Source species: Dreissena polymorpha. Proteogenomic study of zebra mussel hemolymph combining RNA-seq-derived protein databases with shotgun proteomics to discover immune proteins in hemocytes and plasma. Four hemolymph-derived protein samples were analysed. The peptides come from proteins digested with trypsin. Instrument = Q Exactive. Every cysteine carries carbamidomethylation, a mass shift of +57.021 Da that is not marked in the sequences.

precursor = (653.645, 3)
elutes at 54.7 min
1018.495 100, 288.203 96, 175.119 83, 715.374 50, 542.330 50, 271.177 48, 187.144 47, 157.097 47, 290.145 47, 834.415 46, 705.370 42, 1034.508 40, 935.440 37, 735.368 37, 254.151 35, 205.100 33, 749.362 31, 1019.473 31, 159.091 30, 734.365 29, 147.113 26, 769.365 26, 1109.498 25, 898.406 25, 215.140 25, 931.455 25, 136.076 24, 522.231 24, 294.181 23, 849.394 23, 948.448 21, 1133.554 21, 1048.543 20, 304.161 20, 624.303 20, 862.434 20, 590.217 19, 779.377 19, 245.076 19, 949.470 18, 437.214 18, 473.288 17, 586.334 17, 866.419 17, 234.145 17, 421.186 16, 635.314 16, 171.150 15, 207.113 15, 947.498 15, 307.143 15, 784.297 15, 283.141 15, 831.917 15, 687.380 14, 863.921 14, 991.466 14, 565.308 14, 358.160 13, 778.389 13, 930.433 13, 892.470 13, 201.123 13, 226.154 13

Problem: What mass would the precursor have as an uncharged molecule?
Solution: 1957.913 Da, from (m/z − 1.00728) × 3.

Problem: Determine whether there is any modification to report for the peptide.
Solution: Yes. On the peptide: oxidation on M12.

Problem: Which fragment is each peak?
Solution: 175.119: y1; 290.145: y2; 437.214: y3; 565.308: y4; 769.365: y6; 898.406: y7; 863.921: y14 2+; 705.370: y6-CH4SO; 834.415: y7-CH4SO; 947.498: y8-CH4SO; 1048.543: y9-CH4SO; 831.917: y14-CH4SO 2+; 930.433: b8-H2O; 205.100: a2

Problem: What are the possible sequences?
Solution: TMKDELETIEGM(+15.99)KFDR
Est. probability: 0.99
Not ruled out: none
Likely also present: RTGSLAEFSFQSGENISK, charge 3, m/z 653.33; its peaks: 147.113: y1; 234.145: y2; 586.334: b6; 715.374: b7; 734.365: y7; 949.470: b9